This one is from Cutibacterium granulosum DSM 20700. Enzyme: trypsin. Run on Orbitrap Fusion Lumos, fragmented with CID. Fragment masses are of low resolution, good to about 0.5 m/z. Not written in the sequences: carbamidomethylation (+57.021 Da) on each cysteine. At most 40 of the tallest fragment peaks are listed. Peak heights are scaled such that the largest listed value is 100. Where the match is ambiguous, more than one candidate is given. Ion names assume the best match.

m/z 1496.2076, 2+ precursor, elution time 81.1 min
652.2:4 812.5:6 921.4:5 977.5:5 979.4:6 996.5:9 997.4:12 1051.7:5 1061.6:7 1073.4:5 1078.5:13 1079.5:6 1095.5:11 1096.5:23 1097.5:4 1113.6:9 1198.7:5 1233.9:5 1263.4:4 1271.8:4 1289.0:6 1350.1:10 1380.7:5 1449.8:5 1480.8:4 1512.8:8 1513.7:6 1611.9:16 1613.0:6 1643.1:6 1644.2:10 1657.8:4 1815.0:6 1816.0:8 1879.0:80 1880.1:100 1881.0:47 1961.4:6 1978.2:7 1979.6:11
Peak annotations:
- 1512.8: y13
- 1611.9: y14
- 1879.0: y17
- 1978.2: y18
- 1289.0: y23++
- 1113.6: b10
- 1380.7: b13
- 812.5: b7-NH3
- 996.5: b9-H2O
- 997.4: b9-NH3
- 1095.5: b10-H2O
- 1096.5: b10-NH3
- 1097.5: b10-NH3 iso1
- 1513.7: y13 iso1
- 1613.0: y14 iso1
- 1880.1: y17 iso1
Interpretation: ETANSYYNAVPGIVSEIM[Oxidation]DQFAELTGR, tentative, 60%
Precursor neutral mass: 2990.401 Da